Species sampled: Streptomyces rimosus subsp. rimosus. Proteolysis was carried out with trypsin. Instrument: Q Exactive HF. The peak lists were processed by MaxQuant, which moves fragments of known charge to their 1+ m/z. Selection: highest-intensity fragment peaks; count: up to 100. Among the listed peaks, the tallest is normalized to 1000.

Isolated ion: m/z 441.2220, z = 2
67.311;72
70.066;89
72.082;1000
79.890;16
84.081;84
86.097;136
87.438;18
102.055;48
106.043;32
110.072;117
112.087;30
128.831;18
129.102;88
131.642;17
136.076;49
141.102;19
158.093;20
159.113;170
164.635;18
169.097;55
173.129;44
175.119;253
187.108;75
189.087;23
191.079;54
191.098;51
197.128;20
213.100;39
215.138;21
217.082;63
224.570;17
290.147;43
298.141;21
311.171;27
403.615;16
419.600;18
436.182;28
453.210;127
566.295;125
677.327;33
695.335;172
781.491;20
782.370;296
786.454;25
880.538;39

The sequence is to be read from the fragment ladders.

Precursor m/z 441.2220 at 2+ works out to 880.429 Da neutral mass.

y series, C-terminal residue first, counted from water plus a proton (19.018):
y1 175.119: +156.101 = R
y2 290.147: +115.028 = D
y3 453.210: +163.063 = Y
y4 566.295: +113.085 = L/I
y5 695.335: +129.040 = E
y6 782.370: +87.035 = S
Between the last y ion and the whole peptide (MH+): 99.07 = V

This spectrum was matched to VSEIYDR, which has a computed mass of 880.429 Da. These steps cannot tell L from I.

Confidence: 0.99
Explained peaks: immonium V (72.082) | immonium L/I (86.097) | immonium E (102.055) | immonium R-NH3 (112.087) | immonium Y (136.076) | y1-NH3 (158.093) | a2 (159.113) | b2-H2O (169.097) | y1 (175.119) | b2 (187.108) | internal-SE-CO (189.087) | internal-SE (217.082) | y2 (290.147) | b3-H2O (298.141) | y3-NH3 (436.182) | y3 (453.210) | y4 (566.295) | y5-H2O (677.327) | y5 (695.335) | y6 (782.370)